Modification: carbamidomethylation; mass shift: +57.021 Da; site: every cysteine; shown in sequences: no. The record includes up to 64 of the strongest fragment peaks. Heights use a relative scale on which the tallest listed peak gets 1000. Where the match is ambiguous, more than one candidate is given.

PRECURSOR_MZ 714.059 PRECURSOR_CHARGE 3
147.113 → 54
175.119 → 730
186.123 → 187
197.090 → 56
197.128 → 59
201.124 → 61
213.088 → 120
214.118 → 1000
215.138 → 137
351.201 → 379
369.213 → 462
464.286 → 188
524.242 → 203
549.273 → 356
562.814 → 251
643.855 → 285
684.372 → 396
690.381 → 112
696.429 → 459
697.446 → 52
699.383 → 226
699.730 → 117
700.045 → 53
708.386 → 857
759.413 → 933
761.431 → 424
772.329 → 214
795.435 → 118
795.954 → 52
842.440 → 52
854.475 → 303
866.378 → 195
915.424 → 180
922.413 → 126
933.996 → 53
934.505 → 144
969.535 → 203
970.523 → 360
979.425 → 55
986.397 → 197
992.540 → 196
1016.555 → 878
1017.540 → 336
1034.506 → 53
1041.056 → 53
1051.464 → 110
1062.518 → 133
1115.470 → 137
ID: RGVIIGEENRPGTPIYNVR
Reliability: 0.90
Molecular formula: C93H154N30O28; Calculated mass: 2139.1549 Da; Explained intensity: 31%; Bond coverage: 7 of 18; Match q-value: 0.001; Organism: Leishmania mexicana; Observed mass: 2139.155 Da; Stretches of unproven order: G2-E8, N9-R10, P11-T13, P14-I15, Y16-N17
Labelled peaks:
- y1, 175.119
- y6, 761.431
- y9, 1016.555
- y11(2+), 643.855
- y18(2+), 992.540
- b8, 854.475
- b10(2+), 562.814
- b13(2+), 690.381
- b15(2+), 795.435
- b17(2+), 933.996
- GTPI internal, 369.213

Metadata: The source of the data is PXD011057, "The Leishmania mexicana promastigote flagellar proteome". The sample is from Leishmania mexicana MHOM/GT/2001/U1103. The study defines the protein composition of the Leishmania mexicana promastigote flagellum. Promastigotes were deflagellated by calcium shock and mechanical shearing; isolated flagella and deflagellated cell bodies were each split into detergent-soluble and detergent-insoluble fractions, and the four fractions were compared by label-free spectral index quantitation (SINQ) to find proteins enriched in each. Calcium shock and shearing, sucrose gradient centrifugation, 1% octylglucoside soluble/insoluble split; SDS-PAGE lanes cut into eight gel slices, TCEP/iodoacetamide, PNGase F deglycosylation, trypsin digestion, C18 desalting; Ultimate 3000 RSLCnano coupled to Q Exactive Orbitrap. Conditions of this sample: run type: fraction series; time: promastigote stage; material: deflagellated cell bodies; extract: detergent-soluble (1% octylglucoside supernatant); fraction: gel slice 3. The peptides come from proteins digested with trypsin. Data acquired on Q Exactive.